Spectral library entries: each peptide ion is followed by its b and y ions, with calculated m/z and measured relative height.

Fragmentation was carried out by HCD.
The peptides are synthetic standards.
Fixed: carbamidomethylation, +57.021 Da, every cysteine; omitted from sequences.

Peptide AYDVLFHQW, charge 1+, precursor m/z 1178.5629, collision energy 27
333.156 143 y2
350.135 99 b3
449.203 159 b4
470.215 999 y3
562.287 229 b5
617.283 429 y4
709.356 219 b6
730.367 226 y5
829.436 176 y6
846.414 807 b7
944.462 87 y7
974.473 956 b8

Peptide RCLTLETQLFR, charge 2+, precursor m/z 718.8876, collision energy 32
175.119 999 y1
317.139 63 b2
322.187 75 y2
644.355 136 b5
664.378 555 y5
773.397 571 b6
1002.504 458 b8
1007.552 285 y8
1115.588 349 b9
1120.636 397 y9
1262.656 339 b10
1280.667 516 y10

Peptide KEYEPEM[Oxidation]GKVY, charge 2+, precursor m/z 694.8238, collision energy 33
182.081 267 y1
258.145 377 b2
281.150 369 y2
324.155 29 b5²⁺
409.245 114 y3
420.202 66 y7²⁺
421.208 315 b3
462.194 75 b7²⁺
466.266 148 y4
550.251 999 b4
554.753 151 b9²⁺
604.287 847 b10²⁺
613.301 241 y5
647.304 69 b5
742.344 51 y6
776.346 354 b6
839.397 927 y7
923.382 304 b7
968.439 88 y8
980.403 338 b8
1108.498 300 b9
1131.503 209 y9
1260.545 82 y10

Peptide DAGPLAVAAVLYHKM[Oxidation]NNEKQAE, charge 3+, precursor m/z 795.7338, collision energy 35
148.060 469 y1
187.071 961 b2
219.098 207 y2
244.093 471 b3
341.146 651 b4
347.156 323 y3
454.230 529 b5
475.251 568 y4
525.267 505 b6
604.294 151 y5
622.788 260 y10²⁺
624.335 139 b7
704.320 185 y11²⁺
718.337 84 y6
760.862 256 y12²⁺
766.409 96 b9
810.396 114 y13²⁺
832.380 244 y7
834.432 109 b16²⁺
845.914 412 y14²⁺
881.433 999 y15²⁺
930.967 738 y16²⁺
966.486 807 y17²⁺
979.415 178 y8
1023.028 181 y18²⁺
1107.510 292 y9
1244.569 277 y10
1407.632 178 y11
1520.716 122 y12